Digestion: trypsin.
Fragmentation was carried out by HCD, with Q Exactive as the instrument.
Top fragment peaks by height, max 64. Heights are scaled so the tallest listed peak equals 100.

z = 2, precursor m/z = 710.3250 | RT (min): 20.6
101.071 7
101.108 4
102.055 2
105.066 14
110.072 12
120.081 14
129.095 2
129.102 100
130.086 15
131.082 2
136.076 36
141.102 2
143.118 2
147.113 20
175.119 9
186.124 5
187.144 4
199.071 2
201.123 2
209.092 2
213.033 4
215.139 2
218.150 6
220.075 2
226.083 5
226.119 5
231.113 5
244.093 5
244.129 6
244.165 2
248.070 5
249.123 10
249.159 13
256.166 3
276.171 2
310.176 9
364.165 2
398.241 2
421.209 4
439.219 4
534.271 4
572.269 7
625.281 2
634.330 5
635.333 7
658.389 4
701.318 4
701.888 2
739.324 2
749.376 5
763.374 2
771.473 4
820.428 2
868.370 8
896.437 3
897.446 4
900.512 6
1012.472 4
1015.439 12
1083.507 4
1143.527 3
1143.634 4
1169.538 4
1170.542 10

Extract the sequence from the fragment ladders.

From precursor m/z 710.3250 and charge 2+, the neutral mass comes to 1418.635 Da.

y series, read from the C-terminus, beginning at water plus a proton (19.018):
y1 147.113: +128.095 = K
y2 310.176: +163.063 = Y
y3 439.219: +129.043 = E
y 625.281: +186.062 = a gap that fits W, or A + D, or E + G (order open)
y 739.324: +114.043 = N
y 868.370: +129.046 = E
y 1015.439: +147.069 = F
y 1143.527: +128.088 = K
Going from the last y ion to the whole peptide (MH+): 276.12 = a gap that fits E + F (order open)

Combined: [276.12 Da]KFEN[186.062 Da]EYK. These steps give only the mass of each gap.

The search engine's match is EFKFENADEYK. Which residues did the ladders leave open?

The gap of 276.12 is EF, calculated 276.111.
The gap of 186.062 is AD, calculated 186.064.
Calculated mass 1418.635 Da; observed 1418.635 Da.

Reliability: 0.99
Annotation: 147.11 y1, 310.18 y2, 439.22 y3, 625.28 y5, 739.32 y6, 868.37 y7, 1015.44 y8, 1143.53 y9, 572.27 y9(2+), 129.10 y1-H2O, 130.09 y1-NH3, 421.21 y3-H2O, 534.27 b4-H2O, 102.06 a1, 249.12 a2, 701.32 precursor-H2O(2+), 101.11 imm. K, 120.08 imm. F, 136.08 imm. Y
Likely co-fragmented peptide: LYDKELLQQAAK, charge 2, m/z 710.40; its peaks: 218.15 y2, 658.39 y6, 771.47 y7, 900.51 y8, 1143.63 y10